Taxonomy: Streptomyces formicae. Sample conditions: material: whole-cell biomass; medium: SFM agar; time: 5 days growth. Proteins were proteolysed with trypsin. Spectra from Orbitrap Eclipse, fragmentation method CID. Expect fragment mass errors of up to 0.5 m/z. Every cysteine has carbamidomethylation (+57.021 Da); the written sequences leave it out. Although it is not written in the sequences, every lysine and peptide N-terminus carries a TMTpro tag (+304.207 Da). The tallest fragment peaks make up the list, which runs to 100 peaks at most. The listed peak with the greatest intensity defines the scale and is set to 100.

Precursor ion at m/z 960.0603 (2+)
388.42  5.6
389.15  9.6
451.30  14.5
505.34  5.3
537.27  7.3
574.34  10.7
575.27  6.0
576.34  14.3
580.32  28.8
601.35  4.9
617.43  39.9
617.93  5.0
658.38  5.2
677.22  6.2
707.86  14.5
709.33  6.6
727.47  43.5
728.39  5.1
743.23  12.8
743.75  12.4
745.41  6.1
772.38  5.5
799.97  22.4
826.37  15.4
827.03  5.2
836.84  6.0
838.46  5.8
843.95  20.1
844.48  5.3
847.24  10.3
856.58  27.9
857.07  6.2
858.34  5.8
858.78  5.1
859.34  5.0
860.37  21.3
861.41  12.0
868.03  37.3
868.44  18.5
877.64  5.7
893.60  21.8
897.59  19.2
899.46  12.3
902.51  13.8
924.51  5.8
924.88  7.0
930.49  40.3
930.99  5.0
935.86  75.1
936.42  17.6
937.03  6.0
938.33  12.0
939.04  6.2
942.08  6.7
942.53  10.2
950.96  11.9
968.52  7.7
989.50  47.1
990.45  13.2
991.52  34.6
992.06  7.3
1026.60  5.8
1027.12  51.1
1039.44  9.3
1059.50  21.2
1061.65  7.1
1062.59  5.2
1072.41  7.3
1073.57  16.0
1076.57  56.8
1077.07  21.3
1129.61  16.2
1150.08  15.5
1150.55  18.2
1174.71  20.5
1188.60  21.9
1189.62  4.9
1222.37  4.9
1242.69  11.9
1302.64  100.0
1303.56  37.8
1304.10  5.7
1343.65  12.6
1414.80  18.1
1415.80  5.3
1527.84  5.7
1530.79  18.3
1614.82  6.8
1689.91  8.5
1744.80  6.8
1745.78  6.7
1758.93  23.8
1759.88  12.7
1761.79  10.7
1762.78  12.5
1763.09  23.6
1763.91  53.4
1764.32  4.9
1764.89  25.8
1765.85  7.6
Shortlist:
  SLATLGTLLGLADRVD [firm]
Elemental formula: C78[13C]7H148N20[15N]2O27; Error: +0.0 ppm; Backbone bonds with an ion: 9 of 15; Measured neutral mass: 1918.106 Da; Peptide ends: one end was not made by the enzyme; Order not shown by the fragments: G6-L8, G10-D13, R14-V15
Ion assignments:
  727.47 y7-H2O
  930.49 b7-H2O
  893.60 b15++
  1174.71 b9
  1530.79 b13
  1414.80 y14
  1129.61 y11
  707.86 y14++
  576.34 b3
  1343.65 y13
  1242.69 y12
  950.96 precursor-H2O++
  389.15 y3
  1061.65 b8
  677.22 b4
  745.41 y7
  858.34 y8
  1527.84 y15
  772.38 b5-H2O
  505.34 b2
  1062.59 b8 M+1